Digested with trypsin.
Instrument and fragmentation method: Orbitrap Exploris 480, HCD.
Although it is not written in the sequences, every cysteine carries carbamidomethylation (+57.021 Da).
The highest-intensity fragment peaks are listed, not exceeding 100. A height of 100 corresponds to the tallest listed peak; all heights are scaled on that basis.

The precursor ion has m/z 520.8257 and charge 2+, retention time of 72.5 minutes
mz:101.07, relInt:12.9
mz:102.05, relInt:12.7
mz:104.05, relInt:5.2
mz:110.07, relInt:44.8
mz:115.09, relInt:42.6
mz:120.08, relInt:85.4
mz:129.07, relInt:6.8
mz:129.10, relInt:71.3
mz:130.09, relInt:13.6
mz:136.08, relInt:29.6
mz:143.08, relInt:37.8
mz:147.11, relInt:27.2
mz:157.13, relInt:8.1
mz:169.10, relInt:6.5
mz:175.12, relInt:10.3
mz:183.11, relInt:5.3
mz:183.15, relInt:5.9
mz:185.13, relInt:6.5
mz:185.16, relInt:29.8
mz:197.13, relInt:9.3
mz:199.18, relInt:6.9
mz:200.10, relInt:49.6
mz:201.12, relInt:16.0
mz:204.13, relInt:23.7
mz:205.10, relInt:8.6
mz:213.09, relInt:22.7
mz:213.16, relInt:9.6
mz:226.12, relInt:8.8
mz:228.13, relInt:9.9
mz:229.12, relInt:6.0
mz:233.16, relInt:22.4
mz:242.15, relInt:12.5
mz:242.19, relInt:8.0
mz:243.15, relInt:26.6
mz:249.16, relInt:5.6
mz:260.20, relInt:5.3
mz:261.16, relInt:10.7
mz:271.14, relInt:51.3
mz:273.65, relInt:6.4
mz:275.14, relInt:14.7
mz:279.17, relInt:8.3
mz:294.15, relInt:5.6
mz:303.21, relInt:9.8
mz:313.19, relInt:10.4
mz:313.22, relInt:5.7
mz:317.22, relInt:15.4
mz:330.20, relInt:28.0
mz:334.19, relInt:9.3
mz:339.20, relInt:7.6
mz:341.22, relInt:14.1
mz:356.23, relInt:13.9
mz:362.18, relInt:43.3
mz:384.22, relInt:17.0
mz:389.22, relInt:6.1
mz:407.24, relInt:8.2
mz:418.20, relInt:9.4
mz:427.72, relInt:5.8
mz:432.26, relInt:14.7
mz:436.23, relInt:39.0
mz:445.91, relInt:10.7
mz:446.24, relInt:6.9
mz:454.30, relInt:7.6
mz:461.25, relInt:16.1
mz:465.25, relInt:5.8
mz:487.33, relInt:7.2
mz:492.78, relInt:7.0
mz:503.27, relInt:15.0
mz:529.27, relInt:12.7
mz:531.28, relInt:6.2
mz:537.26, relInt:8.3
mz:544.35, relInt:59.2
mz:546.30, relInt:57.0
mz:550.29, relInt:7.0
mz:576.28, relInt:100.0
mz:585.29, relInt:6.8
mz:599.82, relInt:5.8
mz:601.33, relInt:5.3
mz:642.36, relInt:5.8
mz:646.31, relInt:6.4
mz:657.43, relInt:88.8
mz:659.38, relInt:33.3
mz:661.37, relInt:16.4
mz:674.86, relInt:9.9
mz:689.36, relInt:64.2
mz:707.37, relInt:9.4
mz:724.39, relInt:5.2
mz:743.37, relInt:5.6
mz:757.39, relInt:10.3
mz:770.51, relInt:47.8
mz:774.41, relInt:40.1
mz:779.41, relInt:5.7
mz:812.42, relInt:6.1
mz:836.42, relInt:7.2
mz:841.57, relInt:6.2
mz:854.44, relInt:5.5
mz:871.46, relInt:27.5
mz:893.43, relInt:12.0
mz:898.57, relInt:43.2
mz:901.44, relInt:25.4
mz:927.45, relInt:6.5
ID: AAGAIIGGLIGK (99%)
Monoisotopic mass: 1039.6390 Da; Intensity explained: 36%; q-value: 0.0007; Precursor neutral mass: 1039.637 Da; Specificity: one end was not made by the enzyme; Order taken from the database: G8-L9
Ion assignments: y7 at 657.43; y1-H2O at 129.10; y6 at 544.35; b4 at 271.14; b3 at 200.10; y8 at 770.51; y10 at 898.57; a2 at 115.09; b2 at 143.08; y1 at 147.11; a4 at 243.15; y2 at 204.13; b5 at 384.22; y3 at 317.22; int. IIGG at 341.22; a5 at 356.23; y1-NH3 at 130.09; int. GAI at 242.15; int. AGAI at 313.19; int. IGG at 228.13; y5 at 487.33